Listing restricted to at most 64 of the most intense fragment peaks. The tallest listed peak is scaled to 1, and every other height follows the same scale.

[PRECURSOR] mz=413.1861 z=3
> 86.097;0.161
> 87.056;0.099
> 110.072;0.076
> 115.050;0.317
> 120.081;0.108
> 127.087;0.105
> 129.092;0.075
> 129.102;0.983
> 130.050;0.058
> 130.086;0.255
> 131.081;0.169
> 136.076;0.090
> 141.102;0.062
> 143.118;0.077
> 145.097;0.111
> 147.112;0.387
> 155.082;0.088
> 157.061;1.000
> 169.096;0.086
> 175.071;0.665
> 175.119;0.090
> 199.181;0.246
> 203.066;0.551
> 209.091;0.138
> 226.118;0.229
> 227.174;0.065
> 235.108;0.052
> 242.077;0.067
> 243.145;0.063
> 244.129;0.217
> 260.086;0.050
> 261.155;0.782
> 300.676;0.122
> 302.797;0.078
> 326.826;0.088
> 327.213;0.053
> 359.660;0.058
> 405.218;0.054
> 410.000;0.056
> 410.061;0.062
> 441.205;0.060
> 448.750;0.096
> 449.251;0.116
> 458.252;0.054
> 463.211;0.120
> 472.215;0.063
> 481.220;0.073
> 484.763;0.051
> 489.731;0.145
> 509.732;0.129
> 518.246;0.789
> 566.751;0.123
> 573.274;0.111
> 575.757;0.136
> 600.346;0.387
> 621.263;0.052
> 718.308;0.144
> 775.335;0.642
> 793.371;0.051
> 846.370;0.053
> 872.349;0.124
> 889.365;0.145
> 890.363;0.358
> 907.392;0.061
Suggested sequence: SDGPFRDSDNK, probability 99%
PTMs: none
Elemental formula: C50H76N16O21
Theoretical neutral mass: 1236.5371 Da
Explained intensity: 58%
Bonds covered: 7 of 10
Protein match: E3 ubiquitin-protein ligase RBBP6 (Rbbp6, P97868)
Species: Mus musculus
Neutral mass: 1236.536 Da
Residues whose order the peaks leave open: F5-D7, S8-D9
Annotated peaks:
87.06,imm N
120.08,imm F
127.09,int GP-CO
129.10,y1-H2O
130.09,y1-NH3
131.08,y2++
147.11,y1
155.08,int GP
175.07,a2
203.07,b2
242.08,b3-H2O
243.15,y2-H2O
244.13,y2-NH3
260.09,b3
261.16,y2
326.83,y8+++
441.21,y7++
458.25,int GPFR
463.21,y4
481.22,y8-NH3++
489.73,y8++
509.73,y9-NH3++
518.25,y9++
566.75,y10-H2O++
575.76,y10++
718.31,int PFRDSD
775.34,b7

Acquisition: The origin of the sample is Mus musculus. The digestion used trypsin. Instrument: Q Exactive HF-X (fragmentation by HCD).